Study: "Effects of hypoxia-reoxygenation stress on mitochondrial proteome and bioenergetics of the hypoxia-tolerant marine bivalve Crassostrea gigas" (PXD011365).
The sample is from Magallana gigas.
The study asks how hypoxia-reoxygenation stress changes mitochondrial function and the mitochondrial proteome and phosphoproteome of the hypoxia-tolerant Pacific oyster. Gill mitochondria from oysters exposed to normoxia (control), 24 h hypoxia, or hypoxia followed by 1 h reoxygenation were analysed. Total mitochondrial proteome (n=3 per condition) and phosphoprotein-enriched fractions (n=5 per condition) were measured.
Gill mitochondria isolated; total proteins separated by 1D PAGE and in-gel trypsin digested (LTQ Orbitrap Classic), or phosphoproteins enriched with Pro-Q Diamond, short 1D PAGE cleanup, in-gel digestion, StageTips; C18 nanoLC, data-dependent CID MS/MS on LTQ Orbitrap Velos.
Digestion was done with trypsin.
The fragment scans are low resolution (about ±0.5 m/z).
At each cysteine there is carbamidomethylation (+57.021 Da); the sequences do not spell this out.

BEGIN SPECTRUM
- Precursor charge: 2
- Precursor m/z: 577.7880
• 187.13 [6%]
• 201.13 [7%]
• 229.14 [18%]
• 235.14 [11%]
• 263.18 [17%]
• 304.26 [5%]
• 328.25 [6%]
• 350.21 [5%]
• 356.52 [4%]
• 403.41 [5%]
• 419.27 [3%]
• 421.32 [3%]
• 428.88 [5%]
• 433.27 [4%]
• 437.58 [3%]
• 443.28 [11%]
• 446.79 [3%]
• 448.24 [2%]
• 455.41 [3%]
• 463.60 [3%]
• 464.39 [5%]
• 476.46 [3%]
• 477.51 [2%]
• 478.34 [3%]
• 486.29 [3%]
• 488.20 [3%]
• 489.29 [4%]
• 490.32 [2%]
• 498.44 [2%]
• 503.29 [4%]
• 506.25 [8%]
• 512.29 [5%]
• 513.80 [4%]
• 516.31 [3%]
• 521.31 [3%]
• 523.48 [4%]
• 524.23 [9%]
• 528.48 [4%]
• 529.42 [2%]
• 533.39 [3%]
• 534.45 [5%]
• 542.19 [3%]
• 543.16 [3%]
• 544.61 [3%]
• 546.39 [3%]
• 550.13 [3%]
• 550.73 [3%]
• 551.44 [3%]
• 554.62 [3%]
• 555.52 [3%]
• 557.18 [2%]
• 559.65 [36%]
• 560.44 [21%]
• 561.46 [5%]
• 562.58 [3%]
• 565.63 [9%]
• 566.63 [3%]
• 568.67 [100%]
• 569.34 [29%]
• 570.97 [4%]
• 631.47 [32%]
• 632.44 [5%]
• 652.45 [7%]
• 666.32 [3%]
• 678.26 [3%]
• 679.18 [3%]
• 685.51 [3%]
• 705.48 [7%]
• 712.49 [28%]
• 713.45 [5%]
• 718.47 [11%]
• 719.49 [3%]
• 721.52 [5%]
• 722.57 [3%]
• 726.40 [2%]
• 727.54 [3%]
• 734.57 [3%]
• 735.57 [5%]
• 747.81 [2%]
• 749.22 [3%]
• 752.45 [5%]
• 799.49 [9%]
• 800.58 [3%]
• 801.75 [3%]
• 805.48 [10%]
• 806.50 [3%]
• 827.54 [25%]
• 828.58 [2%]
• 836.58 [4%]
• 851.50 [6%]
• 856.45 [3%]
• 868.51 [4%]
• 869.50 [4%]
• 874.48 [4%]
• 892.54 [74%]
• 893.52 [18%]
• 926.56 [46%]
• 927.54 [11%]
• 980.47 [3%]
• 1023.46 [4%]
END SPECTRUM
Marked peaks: 421.32 y3+ +FVR, 534.45 y4+ +I, 631.47 y5+ +P, 718.47 y6+ +S, 805.48 y7+ +S, 892.54 y8+ +S, 263.18 b2+ +MM, 350.21 b3+ +S, 524.23 b5+ +SS, 980.47 b9+, 874.48 y8-H2O+, 419.27 b4-H2O+, 506.25 b5-H2O+, 235.14 a2+, 568.67 precursor-H2O++, 632.44 y5+ isotope, 719.49 y6+ isotope, 806.50 y7+ isotope, 893.52 y8+ isotope
Peptide: MMSSSPIFVR (99%)
Formula: C50H83N13O14S2; Calculated mass: 1153.5624 Da; Mass error: -0.8 ppm; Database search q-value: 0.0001; Order not fixed by the main ion series: F8-V9